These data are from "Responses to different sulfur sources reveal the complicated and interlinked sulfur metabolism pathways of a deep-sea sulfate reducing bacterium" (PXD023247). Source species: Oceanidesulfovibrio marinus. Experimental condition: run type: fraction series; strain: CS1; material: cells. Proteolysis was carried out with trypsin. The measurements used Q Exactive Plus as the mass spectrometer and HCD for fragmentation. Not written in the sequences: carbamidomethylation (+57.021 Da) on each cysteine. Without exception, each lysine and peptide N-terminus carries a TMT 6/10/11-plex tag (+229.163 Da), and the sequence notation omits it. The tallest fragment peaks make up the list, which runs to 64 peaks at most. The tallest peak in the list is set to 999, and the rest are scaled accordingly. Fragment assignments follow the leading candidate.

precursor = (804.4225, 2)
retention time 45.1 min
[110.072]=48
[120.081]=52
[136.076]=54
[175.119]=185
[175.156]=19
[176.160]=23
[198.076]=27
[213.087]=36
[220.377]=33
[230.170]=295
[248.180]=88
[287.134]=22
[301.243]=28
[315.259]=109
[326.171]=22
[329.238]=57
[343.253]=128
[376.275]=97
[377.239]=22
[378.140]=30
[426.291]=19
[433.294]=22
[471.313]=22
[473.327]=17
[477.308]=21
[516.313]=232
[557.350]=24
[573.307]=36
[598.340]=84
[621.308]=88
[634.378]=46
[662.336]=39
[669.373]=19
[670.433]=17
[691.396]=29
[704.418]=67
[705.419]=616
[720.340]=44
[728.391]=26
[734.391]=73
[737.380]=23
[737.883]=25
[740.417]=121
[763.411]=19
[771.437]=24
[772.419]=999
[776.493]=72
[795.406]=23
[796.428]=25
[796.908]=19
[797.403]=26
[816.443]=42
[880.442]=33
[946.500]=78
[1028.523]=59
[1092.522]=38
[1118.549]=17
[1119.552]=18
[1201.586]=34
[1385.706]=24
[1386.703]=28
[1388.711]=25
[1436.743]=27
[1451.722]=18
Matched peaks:
mz,ion
175.119,y1+
516.313,y4+
728.391,y6+
946.500,y8+
1118.549,y10+
343.253,b1+
662.336,b4+
880.442,b6+
1092.522,b8+
287.134,y2-NH3+
1201.586,y11-CH4SO+
426.291,b2-CH4SO+
598.340,b4-CH4SO+
669.373,b5-CH4SO+
816.443,b6-CH4SO+
1028.523,b8-CH4SO+
315.259,a1+
772.419,p-CH4SO++
795.406,p-H2O++
326.171,PDL internal
120.081,imm. F
230.170,cleaved tag
1119.552,y10+ 13C
Best candidate: LM(ox)GDAFPDLVER
How sure: very strong, 99%
Modifications: oxidation on M2
Bonds covered: 6 of 11
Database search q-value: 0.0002
From protein: Alanine--tRNA ligase (alaS, A0ABX6NMT4)
Location: 338-349
Neutral mass: 1606.830 Da
Stretches of unproven order: G3-D4, A5-F6, P7-D8, L9-E11